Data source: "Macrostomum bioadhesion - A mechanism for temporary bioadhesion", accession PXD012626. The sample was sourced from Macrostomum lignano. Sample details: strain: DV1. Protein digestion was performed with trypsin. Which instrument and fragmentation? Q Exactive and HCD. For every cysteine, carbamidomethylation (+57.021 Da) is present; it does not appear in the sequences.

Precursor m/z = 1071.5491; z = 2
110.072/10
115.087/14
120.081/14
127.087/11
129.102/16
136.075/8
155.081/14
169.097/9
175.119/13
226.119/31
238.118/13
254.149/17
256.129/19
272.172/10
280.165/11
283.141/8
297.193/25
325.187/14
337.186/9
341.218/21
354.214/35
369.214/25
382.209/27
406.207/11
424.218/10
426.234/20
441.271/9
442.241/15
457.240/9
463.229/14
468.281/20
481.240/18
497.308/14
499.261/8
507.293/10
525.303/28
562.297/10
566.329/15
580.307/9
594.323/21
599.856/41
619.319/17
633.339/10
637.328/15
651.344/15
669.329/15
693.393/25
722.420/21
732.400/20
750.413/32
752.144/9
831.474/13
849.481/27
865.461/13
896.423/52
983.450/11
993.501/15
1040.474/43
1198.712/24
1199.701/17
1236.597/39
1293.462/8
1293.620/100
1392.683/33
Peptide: VGPAGPTGLVGPVGSP(+15.99)GGP(+15.99)GGP(+15.99)GPR, moderate, 70%
Ion assignments:
mz,ion
1293.620,y15
896.423,y10
1040.474,y12
1236.597,y14
354.214,a5
1392.683,y16
750.413,b9
226.119,int GPA
525.303,int PTGLVG
849.481,b10
382.209,b5
297.193,a4
369.214,int PTGL
722.420,a9
732.400,b9-H2O
468.281,int PTGLV
256.129,int GPT
481.240,int PAGPTG
254.149,b3
619.319,b8-H2O
129.102,a2
442.241,y4
993.501,y23^2+
669.329,y7
637.328,b8
325.187,b4
155.081,int GP
175.119,y1
238.118,int GPT-H2O
831.474,b10-H2O
983.450,y11
127.087,int GP-CO
562.297,b7-H2O
424.218,int PAGPT
272.172,y2
580.307,b7
169.097,int PA
283.141,int GPAG
499.261,y5